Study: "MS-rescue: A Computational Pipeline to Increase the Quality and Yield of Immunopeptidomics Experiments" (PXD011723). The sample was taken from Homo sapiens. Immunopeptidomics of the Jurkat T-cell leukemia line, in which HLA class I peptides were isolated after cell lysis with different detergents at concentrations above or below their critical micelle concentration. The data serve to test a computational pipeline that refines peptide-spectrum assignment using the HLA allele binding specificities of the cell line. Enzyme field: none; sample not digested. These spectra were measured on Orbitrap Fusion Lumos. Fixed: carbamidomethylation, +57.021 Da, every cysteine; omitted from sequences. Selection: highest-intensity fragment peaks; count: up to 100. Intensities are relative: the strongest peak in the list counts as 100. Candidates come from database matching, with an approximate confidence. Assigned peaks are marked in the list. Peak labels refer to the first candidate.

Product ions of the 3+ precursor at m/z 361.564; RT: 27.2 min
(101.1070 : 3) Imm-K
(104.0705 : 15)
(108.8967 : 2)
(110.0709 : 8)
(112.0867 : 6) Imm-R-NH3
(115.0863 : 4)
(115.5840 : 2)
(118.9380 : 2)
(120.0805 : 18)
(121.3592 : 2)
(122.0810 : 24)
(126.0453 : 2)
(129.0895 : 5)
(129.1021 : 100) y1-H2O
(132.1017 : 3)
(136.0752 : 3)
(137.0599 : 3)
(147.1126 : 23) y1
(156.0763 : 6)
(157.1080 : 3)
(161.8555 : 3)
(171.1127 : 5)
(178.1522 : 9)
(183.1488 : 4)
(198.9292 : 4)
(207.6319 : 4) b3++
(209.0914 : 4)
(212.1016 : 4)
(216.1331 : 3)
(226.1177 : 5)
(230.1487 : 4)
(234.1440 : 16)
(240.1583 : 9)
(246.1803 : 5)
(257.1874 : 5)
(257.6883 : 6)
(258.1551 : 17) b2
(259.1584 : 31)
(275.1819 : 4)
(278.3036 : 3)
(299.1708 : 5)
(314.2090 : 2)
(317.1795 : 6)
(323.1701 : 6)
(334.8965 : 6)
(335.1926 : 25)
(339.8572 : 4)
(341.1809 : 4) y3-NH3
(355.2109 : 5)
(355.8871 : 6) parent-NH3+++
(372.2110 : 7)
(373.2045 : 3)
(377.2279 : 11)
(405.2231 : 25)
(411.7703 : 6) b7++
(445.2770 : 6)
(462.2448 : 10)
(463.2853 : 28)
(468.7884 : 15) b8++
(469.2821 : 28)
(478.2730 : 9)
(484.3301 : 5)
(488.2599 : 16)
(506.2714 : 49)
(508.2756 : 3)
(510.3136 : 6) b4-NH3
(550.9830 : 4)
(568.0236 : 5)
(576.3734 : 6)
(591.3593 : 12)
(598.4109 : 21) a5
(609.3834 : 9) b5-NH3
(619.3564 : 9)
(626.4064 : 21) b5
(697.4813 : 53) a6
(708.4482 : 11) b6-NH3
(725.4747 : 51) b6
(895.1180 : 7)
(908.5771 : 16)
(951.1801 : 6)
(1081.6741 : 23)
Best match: RTRLVVPNK, 0.99
Monoisotopic mass: 1081.6720 Da; Cleavages seen: 6 of 8; Protein: Protein FAM219A (FAM219A, Q8IW50); Precursor neutral mass: 1081.670 Da; Stretches of unproven order: R1-T2, L4-V5